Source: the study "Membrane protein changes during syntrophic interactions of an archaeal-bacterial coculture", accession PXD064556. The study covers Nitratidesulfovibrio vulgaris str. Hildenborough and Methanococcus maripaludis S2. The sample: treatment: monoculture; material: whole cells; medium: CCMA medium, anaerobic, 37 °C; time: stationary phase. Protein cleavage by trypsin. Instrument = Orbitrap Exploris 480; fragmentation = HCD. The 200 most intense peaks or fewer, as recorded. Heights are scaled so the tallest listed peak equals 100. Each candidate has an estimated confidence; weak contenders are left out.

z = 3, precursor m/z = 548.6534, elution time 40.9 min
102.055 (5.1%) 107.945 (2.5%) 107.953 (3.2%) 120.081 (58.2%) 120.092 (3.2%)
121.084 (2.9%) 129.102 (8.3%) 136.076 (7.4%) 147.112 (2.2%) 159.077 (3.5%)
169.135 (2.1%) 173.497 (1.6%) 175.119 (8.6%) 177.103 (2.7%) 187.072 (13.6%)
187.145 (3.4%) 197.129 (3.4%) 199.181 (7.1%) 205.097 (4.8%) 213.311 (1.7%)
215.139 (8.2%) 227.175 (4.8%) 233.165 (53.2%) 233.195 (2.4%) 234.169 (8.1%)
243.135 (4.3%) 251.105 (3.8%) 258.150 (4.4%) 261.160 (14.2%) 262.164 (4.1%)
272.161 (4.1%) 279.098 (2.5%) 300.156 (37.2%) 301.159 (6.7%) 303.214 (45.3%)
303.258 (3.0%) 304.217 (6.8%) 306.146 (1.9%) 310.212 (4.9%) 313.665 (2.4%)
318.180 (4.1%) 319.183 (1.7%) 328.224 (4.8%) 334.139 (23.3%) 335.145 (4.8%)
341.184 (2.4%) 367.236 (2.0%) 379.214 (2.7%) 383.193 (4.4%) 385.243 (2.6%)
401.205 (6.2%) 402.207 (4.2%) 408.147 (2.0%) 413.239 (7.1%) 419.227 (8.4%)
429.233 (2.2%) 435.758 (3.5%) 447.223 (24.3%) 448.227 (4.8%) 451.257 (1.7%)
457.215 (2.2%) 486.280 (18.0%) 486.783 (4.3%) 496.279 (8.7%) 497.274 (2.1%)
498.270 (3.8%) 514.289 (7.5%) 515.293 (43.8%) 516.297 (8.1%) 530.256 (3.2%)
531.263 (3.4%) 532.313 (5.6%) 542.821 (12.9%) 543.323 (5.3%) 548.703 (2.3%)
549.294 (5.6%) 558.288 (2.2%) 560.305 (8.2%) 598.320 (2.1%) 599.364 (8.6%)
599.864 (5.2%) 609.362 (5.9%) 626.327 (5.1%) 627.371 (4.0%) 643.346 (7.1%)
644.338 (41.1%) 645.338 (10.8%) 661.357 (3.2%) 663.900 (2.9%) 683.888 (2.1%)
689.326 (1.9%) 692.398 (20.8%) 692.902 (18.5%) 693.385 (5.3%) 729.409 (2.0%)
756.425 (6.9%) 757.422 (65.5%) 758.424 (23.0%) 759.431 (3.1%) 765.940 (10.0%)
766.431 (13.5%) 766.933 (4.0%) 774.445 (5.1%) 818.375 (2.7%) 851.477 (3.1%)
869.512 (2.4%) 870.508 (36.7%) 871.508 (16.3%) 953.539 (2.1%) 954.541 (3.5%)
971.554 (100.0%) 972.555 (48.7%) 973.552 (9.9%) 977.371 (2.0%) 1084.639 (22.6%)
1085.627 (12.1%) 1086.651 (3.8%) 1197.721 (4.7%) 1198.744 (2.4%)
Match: IFGELITLIEPDKR (confidence 0.99)
Molecular formula: C76H126N18O22
Mass error: +5.4 ppm
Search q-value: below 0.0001
From protein: ATP/GTP-binding site motif A (P-loop) (MMP0755, Q6LZ74)
Protein positions: 380-393
Organism: Methanococcus maripaludis
Precursor neutral mass: 1642.938 Da
Stretches of unproven order: I1-F2, P11-D12
Marked peaks:
| m/z | ion |
|---|---|
| 102.055 | Imm-E |
| 120.081 | Imm-F |
| 121.084 | Imm-F isotope |
| 159.077 | internal GE-CO |
| 175.119 | y1 |
| 177.103 | internal FG-CO |
| 187.072 | internal GE |
| 187.145 | internal IT-CO |
| 197.129 | internal IT-H2O |
| 199.181 | internal LI-CO |
| 205.097 | internal FG |
| 215.139 | internal IT |
| 227.175 | internal LI |
| 233.165 | a2 |
| 234.169 | a2 isotope |
| 243.135 | internal EL |
| 258.150 | y4 2+ |
| 261.160 | b2 |
| 262.164 | b2 isotope |
| 300.156 | internal GEL |
| 301.159 | internal GEL isotope |
| 303.214 | y2 |
| 304.217 | y2 isotope |
| 310.212 | internal LIT-H2O |
| 313.665 | y5-H2O 2+ |
| 318.180 | b3 |
| 319.183 | b3 isotope |
| 328.224 | internal LIT |
| 334.139 | internal FGE |
| 335.145 | internal FGE isotope |
| 341.184 | internal PDK |
| 379.214 | y6 2+ |
| 413.239 | internal GELI |
| 419.227 | a4 |
| 435.758 | y7 2+ |
| 447.223 | b4 |
| 448.227 | b4 isotope |
| 486.280 | y8 2+ |
| 486.783 | y8 2+ isotope |
| 498.270 | y4-NH3 |
| 515.293 | y4 |
| 516.297 | y4 isotope |
| 532.313 | a5 |
| 542.821 | y9 2+ |
| 543.323 | y9 2+ isotope |
| 560.305 | b5 |
| 599.364 | y10 2+ |
| 599.864 | y10 2+ isotope |
| 626.327 | y5-H2O |
| 644.338 | y5 |
| 645.338 | y5 isotope |
| 683.888 | y12-NH3 2+ |
| 692.398 | y12 2+ |
| 692.902 | y12 2+ isotope |
| 756.425 | b7-H2O |
| 757.422 | y6 |
| 758.424 | y6 isotope |
| 759.431 | y6 2nd isotope |
| 774.445 | b7 |
| 869.512 | b8-H2O |
| 870.508 | y7 |
| 871.508 | y7 isotope |
| 953.539 | y8-H2O |
| 971.554 | y8 |
| 972.555 | y8 isotope |
| 973.552 | y8 2nd isotope |
| 1084.639 | y9 |
| 1197.721 | y10 |